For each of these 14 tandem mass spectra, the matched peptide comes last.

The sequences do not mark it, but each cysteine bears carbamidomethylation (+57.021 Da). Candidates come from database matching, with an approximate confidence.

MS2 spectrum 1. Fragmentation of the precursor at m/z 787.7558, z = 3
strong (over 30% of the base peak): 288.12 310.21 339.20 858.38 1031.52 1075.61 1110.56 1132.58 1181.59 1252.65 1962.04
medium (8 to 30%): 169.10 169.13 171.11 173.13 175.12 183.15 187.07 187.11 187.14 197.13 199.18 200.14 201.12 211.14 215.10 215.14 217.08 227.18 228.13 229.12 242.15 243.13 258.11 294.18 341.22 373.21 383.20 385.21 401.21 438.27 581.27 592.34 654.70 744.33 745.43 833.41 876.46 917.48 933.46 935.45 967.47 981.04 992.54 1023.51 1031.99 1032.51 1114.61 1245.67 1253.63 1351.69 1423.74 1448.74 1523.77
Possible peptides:
#1 TGELPLQVTAVAASFMGQDAVKK - 90%
Modified residues: none
Matched peaks:
| m/z | ion |
|---|---|
| 745.43 | y7 |
| 373.21 | y7++ |
| 876.46 | y8 |
| 1110.56 | y10 |
| 1181.59 | y11 |
| 1252.65 | y12 |
| 1351.69 | y13 |
| 1523.77 | y15 |
| 981.04 | y19++ |
| 288.12 | b3 |
| 401.21 | b4 |
| 383.20 | b4-H2O |
| 992.54 | b10-H2O |
| 242.15 | AVA internal |
| 339.20 | PLQ internal |
| 341.22 | LQV internal |
| 438.27 | PLQV internal |

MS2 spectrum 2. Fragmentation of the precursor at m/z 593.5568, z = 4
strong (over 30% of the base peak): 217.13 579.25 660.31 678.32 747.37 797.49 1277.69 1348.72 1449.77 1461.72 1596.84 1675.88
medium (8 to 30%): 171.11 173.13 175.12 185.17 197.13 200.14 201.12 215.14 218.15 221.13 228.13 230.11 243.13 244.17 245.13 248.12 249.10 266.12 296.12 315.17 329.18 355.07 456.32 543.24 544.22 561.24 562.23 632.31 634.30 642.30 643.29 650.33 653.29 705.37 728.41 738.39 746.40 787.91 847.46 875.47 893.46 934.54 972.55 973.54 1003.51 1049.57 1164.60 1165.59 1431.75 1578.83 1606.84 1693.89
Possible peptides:
#1 QHPDTVPFTAIDDHPLQLQAK - 99%
Modified residues: none
Matched peaks:
| m/z | ion |
|---|---|
| 218.15 | y2 |
| 797.49 | y7 |
| 934.54 | y8 |
| 1049.57 | y9 |
| 1164.60 | y10 |
| 1277.69 | y11 |
| 1348.72 | y12 |
| 1449.77 | y13 |
| 1596.84 | y14 |
| 1693.89 | y15 |
| 847.46 | y15++ |
| 266.12 | b2 |
| 579.25 | b5 |
| 678.32 | b6 |
| 200.14 | y2-H2O |
| 201.12 | y2-NH3 |
| 329.18 | y3-NH3 |
| 1431.75 | y13-H2O |
| 1578.83 | y14-H2O |
| 1675.88 | y15-H2O |
| 248.12 | b2-H2O |
| 249.10 | b2-NH3 |
| 561.24 | b5-H2O |
| 562.23 | b5-NH3 |
| 660.31 | b6-H2O |
| 650.33 | a6 |
| 197.13 | VP internal |
| 217.13 | PF-CO internal |
| 245.13 | PF internal |

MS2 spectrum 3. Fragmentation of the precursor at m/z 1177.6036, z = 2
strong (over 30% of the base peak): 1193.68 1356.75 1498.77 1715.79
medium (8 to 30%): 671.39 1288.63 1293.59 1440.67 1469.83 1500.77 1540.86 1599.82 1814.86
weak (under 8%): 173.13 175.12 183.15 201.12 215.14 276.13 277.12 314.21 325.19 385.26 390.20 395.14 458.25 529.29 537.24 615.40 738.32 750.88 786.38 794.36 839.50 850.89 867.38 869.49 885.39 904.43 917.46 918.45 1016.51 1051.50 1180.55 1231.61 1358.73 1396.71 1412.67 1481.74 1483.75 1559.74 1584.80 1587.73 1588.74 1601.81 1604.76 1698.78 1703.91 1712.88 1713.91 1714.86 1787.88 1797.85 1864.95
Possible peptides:
#1 FELTCYALYPQVQVIAPWR - 99%
Modified residues: only the fixed ones
Matched peaks:
| m/z | ion |
|---|---|
| 175.12 | y1 |
| 458.25 | y3 |
| 529.29 | y4 |
| 869.49 | y7 |
| 1193.68 | y10 |
| 1356.75 | y11 |
| 1469.83 | y12 |
| 1540.86 | y13 |
| 1703.91 | y14 |
| 277.12 | b2 |
| 390.20 | b3 |
| 885.39 | b7 |
| 867.38 | b7-H2O |
| 325.19 | PQV internal |
| 395.14 | CYA internal |

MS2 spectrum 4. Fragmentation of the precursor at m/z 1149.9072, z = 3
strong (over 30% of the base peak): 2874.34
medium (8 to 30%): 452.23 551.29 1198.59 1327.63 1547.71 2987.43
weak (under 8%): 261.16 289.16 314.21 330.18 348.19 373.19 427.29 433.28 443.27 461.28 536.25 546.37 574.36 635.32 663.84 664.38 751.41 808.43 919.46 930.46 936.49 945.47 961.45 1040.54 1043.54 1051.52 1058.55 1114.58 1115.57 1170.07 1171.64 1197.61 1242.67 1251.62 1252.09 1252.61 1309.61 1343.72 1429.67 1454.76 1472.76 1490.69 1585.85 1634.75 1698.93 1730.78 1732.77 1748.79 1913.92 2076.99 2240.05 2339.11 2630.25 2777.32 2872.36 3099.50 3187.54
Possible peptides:
#1 KPPTFTDASIIATELLNSGYEFDQGSIVYNR picked at isotope +1 - 90%
Modified residues: none
Matched peaks:
| m/z | ion |
|---|---|
| 289.16 | y2 |
| 452.23 | y3 |
| 551.29 | y4 |
| 664.38 | y5 |
| 751.41 | y6 |
| 808.43 | y7 |
| 936.49 | y8 |
| 1051.52 | y9 |
| 1198.59 | y10 |
| 1327.63 | y11 |
| 1490.69 | y12 |
| 1547.71 | y13 |
| 1634.75 | y14 |
| 1748.79 | y15 |
| 1251.62 | y22++ |
| 945.47 | b9 |
| 1058.55 | b10 |
| 1171.64 | b11 |
| 1242.67 | b12 |
| 1343.72 | b13 |
| 1472.76 | b14 |
| 1585.85 | b15 |
| 1698.93 | b16 |
| 919.46 | y8-NH3 |
| 1309.61 | y11-H2O |
| 1730.78 | y15-H2O |
| 1040.54 | b10-H2O |
| 1454.76 | b14-H2O |
| 314.21 | SII internal |

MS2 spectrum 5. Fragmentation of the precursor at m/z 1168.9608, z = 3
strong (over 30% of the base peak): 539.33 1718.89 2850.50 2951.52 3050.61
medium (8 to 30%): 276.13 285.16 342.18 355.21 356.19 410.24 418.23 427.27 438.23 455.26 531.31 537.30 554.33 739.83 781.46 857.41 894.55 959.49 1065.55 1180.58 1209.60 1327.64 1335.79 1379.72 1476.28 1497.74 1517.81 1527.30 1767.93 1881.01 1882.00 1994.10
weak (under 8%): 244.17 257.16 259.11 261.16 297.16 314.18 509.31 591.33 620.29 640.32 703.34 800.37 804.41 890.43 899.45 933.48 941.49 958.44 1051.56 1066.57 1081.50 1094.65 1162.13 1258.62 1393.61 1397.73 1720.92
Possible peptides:
#1 AVGNIVTGDDLQTQVILNCSALQSLLHLLSSPK - 90%
Modified residues: only the fixed ones
Matched peaks:
| m/z | ion |
|---|---|
| 244.17 | y2 |
| 418.23 | y4 |
| 531.31 | y5 |
| 781.46 | y7 |
| 894.55 | y8 |
| 1094.65 | y10 |
| 1335.79 | y12 |
| 1767.93 | y16 |
| 1881.01 | y17 |
| 1994.10 | y18 |
| 2850.50 | y26 |
| 2951.52 | y27 |
| 1476.28 | y27++ |
| 3050.61 | y28 |
| 342.18 | b4 |
| 455.26 | b5 |
| 554.33 | b6 |
| 257.16 | y5-H2O++ |
| 314.18 | y6-NH3++ |
| 438.23 | b5-NH3 |
| 537.30 | b6-NH3 |
| 1720.92 | b17-NH3 |
| 285.16 | GNI internal |
| 1882.00 | y17 isotope |

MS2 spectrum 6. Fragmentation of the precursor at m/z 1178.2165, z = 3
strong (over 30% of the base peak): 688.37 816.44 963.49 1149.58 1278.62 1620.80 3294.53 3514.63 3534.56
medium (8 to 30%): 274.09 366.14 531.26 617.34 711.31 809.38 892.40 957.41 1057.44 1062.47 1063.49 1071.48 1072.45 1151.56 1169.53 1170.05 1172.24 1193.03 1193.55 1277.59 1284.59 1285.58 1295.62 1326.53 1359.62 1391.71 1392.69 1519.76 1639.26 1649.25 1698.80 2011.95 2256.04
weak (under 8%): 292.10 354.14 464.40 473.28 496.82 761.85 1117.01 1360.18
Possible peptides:
#1 HTDGSSETIELNHTFNETQIEWFQAGSALNR - 99%
Modified residues: none
Matched peaks:
| m/z | ion |
|---|---|
| 473.28 | y4 |
| 617.34 | y6 |
| 688.37 | y7 |
| 816.44 | y8 |
| 963.49 | y9 |
| 1149.58 | y10 |
| 1278.62 | y11 |
| 1391.71 | y12 |
| 1519.76 | y13 |
| 1620.80 | y14 |
| 3294.53 | y29 |
| 354.14 | b3 |
| 1057.44 | b10 |
| 1284.59 | b12 |
| 711.31 | b13++ |
| 761.85 | b14++ |
| 892.40 | b16++ |
| 1071.48 | b19++ |
| 1285.58 | b22++ |
| 1639.26 | y29-NH3++ |
| 1062.47 | b19-H2O++ |
| 1172.24 | parent-H2O+++ |

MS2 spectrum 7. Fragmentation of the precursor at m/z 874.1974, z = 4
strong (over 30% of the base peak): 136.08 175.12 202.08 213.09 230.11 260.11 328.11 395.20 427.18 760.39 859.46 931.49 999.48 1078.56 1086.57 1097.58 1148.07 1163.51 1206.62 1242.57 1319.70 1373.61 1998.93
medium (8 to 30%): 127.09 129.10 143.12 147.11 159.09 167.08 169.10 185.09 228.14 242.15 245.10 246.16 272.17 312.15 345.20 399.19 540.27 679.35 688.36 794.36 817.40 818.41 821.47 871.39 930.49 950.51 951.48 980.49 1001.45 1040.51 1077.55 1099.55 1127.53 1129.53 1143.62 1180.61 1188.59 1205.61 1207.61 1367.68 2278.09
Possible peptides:
#1 KTDSTQVVINIPSLPSISSPDRLECVFDGYR - 90%
Modified residues: only the fixed ones
Matched peaks:
| m/z | ion |
|---|---|
| 175.12 | y1 |
| 395.20 | y3 |
| 999.48 | y17++ |
| 1099.55 | y19++ |
| 1148.07 | y20++ |
| 760.39 | b7 |
| 859.46 | b8 |
| 1086.57 | b10 |
| 2278.09 | y20-NH3 |
| 136.08 | Y immonium |

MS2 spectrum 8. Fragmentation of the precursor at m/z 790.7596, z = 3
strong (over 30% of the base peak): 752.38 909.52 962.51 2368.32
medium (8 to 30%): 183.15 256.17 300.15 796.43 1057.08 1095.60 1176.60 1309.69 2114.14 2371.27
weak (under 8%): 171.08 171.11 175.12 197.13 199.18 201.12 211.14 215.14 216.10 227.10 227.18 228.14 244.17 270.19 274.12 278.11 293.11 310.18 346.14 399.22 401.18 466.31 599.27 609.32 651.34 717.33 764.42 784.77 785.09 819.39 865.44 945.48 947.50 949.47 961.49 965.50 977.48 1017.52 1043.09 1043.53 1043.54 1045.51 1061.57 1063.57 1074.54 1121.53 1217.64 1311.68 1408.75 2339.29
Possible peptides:
#1 RIPVSQDIWVDVPLPYSMVR - 99%
Modified residues: none
Matched peaks:
| m/z | ion |
|---|---|
| 175.12 | y1 |
| 752.38 | y6 |
| 962.51 | y8 |
| 1061.57 | y9 |
| 1176.60 | y10 |
| 270.19 | b2 |
| 466.31 | b4 |
| 796.43 | b7 |
| 909.52 | b8 |
| 1095.60 | b9 |
| 1309.69 | b11 |
| 1408.75 | b12 |
| 945.48 | y8-NH3 |
| 784.77 | parent-H2O+++ |
| 785.09 | parent-NH3+++ |
| 183.15 | IP-CO internal |
| 197.13 | PV internal |
| 211.14 | IP internal |
| 216.10 | SQ internal |
| 401.18 | WVD internal |

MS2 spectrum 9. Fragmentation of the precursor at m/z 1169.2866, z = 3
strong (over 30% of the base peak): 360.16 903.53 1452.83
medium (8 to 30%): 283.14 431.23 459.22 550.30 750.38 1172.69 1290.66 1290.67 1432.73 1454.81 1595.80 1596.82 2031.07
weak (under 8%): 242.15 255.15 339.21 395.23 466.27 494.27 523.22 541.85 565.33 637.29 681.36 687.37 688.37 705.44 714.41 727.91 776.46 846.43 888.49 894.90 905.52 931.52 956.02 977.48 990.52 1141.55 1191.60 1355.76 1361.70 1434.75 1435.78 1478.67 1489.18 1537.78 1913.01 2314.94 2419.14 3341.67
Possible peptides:
#1 YGVGPYITSGPVVAAYPFDVPGQPGIPQIVAFTK - 90%
Modified residues: none
Matched peaks:
| m/z | ion |
|---|---|
| 395.23 | y3 |
| 466.27 | y4 |
| 565.33 | y5 |
| 903.53 | y8 |
| 1355.76 | y13 |
| 1452.83 | y14 |
| 776.46 | y15++ |
| 956.02 | y18++ |
| 637.29 | b6 |
| 750.38 | b7 |
| 1191.60 | b12 |
| 1290.67 | b13 |
| 1361.70 | b14 |
| 1432.73 | b15 |
| 1595.80 | b16 |
| 1435.78 | y14-NH3 |
| 977.48 | b10-H2O |
| 3341.67 | b33-H2O |
| 242.15 | QI internal |
| 360.16 | PFD internal |
| 431.23 | GPYI internal |
| 459.22 | PFDV internal |
| 523.22 | YPFD internal |
| 550.30 | PGQPGI internal |

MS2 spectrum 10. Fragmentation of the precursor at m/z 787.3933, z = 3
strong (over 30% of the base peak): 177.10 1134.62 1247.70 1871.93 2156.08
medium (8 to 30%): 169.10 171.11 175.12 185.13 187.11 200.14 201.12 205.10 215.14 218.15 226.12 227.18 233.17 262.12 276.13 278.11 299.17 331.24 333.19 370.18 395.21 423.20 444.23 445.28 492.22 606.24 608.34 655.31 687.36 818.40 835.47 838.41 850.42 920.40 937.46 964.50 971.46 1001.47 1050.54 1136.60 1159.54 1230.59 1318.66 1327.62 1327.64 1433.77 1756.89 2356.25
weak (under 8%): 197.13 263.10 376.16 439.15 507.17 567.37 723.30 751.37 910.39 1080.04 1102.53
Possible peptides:
#1 GFGNIDGEHWLGLENIYNLAK - 99%
Modified residues: none
Matched peaks:
| m/z | ion |
|---|---|
| 218.15 | y2 |
| 331.24 | y3 |
| 445.28 | y4 |
| 608.34 | y5 |
| 835.47 | y7 |
| 964.50 | y8 |
| 1134.62 | y10 |
| 1247.70 | y11 |
| 1433.77 | y12 |
| 1756.89 | y15 |
| 1871.93 | y16 |
| 2156.08 | y19 |
| 205.10 | b2 |
| 262.12 | b3 |
| 376.16 | b4 |
| 200.14 | y2-H2O |
| 201.12 | y2-NH3 |
| 910.39 | b9-NH3 |
| 177.10 | a2 |
| 171.11 | LG internal |
| 185.13 | LA internal |
| 278.11 | YN internal |
| 299.17 | NLA internal |

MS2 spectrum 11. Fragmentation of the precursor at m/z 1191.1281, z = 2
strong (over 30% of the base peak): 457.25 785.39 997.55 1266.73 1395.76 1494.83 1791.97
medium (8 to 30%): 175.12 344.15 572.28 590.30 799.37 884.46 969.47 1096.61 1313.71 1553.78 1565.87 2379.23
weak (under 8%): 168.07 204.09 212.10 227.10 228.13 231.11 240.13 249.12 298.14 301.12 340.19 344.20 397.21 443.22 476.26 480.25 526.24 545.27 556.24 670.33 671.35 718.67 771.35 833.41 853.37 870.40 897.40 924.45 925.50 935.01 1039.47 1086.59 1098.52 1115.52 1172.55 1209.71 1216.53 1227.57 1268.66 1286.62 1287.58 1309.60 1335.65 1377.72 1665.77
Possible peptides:
#1 FTLNNPEAVEGLVLVNVDPNAR - 99%
Modified residues: none
Matched peaks:
| m/z | ion |
|---|---|
| 175.12 | y1 |
| 457.25 | y4 |
| 572.28 | y5 |
| 671.35 | y6 |
| 785.39 | y7 |
| 884.46 | y8 |
| 997.55 | y9 |
| 1096.61 | y10 |
| 1209.71 | y11 |
| 1266.73 | y12 |
| 1395.76 | y13 |
| 1494.83 | y14 |
| 1565.87 | y15 |
| 1791.97 | y17 |
| 249.12 | b2 |
| 476.26 | b4 |
| 590.30 | b5 |
| 1115.52 | b10 |
| 1172.55 | b11 |
| 231.11 | b2-H2O |
| 344.20 | b3-H2O |
| 670.33 | b6-NH3 |
| 799.37 | b7-NH3 |
| 870.40 | b8-NH3 |
| 969.47 | b9-NH3 |
| 1098.52 | b10-NH3 |
| 212.10 | NP internal |
| 227.10 | PE internal |
| 228.13 | LN internal |
| 298.14 | PEA internal |
| 397.21 | PEAV internal |

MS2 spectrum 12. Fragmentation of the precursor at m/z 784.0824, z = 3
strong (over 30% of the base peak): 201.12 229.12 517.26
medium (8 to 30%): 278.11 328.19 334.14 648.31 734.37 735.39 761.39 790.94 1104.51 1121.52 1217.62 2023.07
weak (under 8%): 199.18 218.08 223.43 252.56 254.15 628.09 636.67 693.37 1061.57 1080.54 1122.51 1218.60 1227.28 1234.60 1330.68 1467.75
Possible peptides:
#1 DIVATNGVIHLIDEVLMPDSAK - 90%
Modified residues: none
Matched peaks:
| m/z | ion |
|---|---|
| 517.26 | y5 |
| 648.31 | y6 |
| 761.39 | y7 |
| 1104.51 | y10 |
| 1217.62 | y11 |
| 1330.68 | y12 |
| 1467.75 | y13 |
| 734.37 | y13++ |
| 2023.07 | y19 |
| 1061.57 | y20++ |
| 229.12 | b2 |
| 328.19 | b3 |
| 201.12 | a2 |

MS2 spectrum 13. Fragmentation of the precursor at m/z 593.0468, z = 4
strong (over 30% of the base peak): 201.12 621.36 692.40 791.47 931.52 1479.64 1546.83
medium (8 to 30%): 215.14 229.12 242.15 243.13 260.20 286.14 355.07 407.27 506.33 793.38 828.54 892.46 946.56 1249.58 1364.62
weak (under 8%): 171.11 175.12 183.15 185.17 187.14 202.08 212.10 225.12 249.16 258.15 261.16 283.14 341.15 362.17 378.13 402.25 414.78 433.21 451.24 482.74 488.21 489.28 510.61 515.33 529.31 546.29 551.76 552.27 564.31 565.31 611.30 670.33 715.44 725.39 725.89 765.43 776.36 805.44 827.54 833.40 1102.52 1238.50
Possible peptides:
#1 LQTHKDESYFDDVVADVFLK - 99%
Modified residues: none
Matched peaks:
| m/z | ion |
|---|---|
| 260.20 | y2 |
| 407.27 | y3 |
| 506.33 | y4 |
| 621.36 | y5 |
| 692.40 | y6 |
| 791.47 | y7 |
| 242.15 | b2 |
| 1102.52 | b9 |
| 551.76 | b9++ |
| 1249.58 | b10 |
| 1364.62 | b11 |
| 1479.64 | b12 |
| 225.12 | b2-NH3 |
| 171.11 | VA internal |
| 261.16 | FL internal |
| 286.14 | VAD internal |
| 362.17 | DVF internal |
| 378.13 | FDD internal |
| 433.21 | ADVF internal |

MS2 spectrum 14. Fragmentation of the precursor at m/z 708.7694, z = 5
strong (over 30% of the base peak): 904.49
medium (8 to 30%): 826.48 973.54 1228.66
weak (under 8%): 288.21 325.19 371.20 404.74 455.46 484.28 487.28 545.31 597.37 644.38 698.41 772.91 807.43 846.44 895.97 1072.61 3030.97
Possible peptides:
#1 IRDVLTQFVEASNAYLEQFSPNIPYVQELR - 90%
Modified residues: none
Matched peaks:
| m/z | ion |
|---|---|
| 288.21 | y2 |
| 545.31 | y4 |
| 644.38 | y5 |
| 807.43 | y6 |
| 904.49 | y7 |
| 1228.66 | y10 |
| 484.28 | b4 |
| 597.37 | b5 |
| 698.41 | b6 |
| 826.48 | b7 |
| 973.54 | b8 |
| 487.28 | b8++ |
| 1072.61 | b9 |
| 772.91 | b14++ |
| 404.74 | b7-H2O++ |
| 325.19 | PNI internal |
| 371.20 | RDV internal |

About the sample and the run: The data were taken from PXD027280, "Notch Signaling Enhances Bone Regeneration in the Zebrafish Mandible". Sample: Danio rerio. Digestion: trypsin. The instrument in this experiment was Q Exactive HF. Multiply charged fragments may be listed at their singly charged m/z, since the data were charge-deconvoluted.